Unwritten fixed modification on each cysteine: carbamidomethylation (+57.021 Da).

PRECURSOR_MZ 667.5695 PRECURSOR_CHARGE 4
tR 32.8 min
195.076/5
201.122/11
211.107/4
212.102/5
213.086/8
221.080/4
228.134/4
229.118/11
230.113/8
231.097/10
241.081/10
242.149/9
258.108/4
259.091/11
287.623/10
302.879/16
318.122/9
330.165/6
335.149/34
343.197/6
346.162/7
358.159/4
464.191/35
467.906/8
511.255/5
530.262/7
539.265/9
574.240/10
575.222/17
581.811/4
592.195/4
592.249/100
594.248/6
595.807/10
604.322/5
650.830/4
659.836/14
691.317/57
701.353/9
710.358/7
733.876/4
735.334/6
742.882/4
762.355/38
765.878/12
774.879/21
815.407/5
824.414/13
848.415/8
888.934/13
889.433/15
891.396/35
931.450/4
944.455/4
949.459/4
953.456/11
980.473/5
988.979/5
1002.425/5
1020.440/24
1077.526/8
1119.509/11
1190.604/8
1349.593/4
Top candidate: KKM[Oxidation]ESDLTQLQTEVEEAVQECR (99%)
Modifications: oxidation on M3
Calculated mass: 2666.2527 Da
Mass error: -1.4 ppm
Matched intensity: 90%
Bonds covered: 15 of 21
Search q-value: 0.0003
Neutral mass: 2666.249 Da
Annotation:
592.249: y4
691.317: y5
762.355: y6
464.191: y3
891.396: y7
335.149: y2
1020.440: y8
774.879: b13^2+
575.222: y4-17
889.433: b15^2+ M+1
659.836: b11^2+
824.414: b14^2+
888.934: b15^2+
765.878: b13-18^2+
229.118: internal DL
201.122: internal DL-28
1119.509: y9
259.091: internal EE
953.456: b16^2+
231.097: internal TE
595.807: b10^2+
287.623: y4-18^2+
574.240: y4-18
241.081: internal EE-18
242.149: internal QL
539.265: b9^2+
318.122: y2-17
701.353: b12-18^2+
1077.526: b9
1190.604: b10
213.086: internal TE-18
848.415: b7
230.113: internal TQ
346.162: y5^2+
710.358: b12^2+
530.262: b9-18^2+
735.334: b6
343.197: internal LTQ
330.165: internal DLT
212.102: internal TQ-18
815.407: b14-18^2+
1002.425: y8-18
988.979: b17^2+
258.108: internal QE
1349.593: y11
228.134: internal VQ
931.450: b8-18
944.455: b16-18^2+
358.159: internal EVE
650.830: b11-18^2+
949.459: b8

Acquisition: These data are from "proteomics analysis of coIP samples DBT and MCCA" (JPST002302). Sample organism: Mus musculus. Co-immunoprecipitation proteomics from mouse hearts to examine interaction partners of BCKDH complex component DBT and of MCCA in wild type versus mitolnc-deficient mice. Specific antibody pull-downs are compared with IgG control pull-downs, with three biological replicates per group, each analysed as several runs. Heart lysates in RIPA buffer immunoprecipitated with anti-DBT, anti-MCCA or IgG on protein G beads; tryptic peptides analysed label-free by nanoLC C18 on Q Exactive HF, positive ESI, data-dependent acquisition. Recorded for this sample: genotype: wild type; treatment: anti-MCCA antibody pull-down. Digested with trypsin. The spectra were recorded with HCD fragmentation.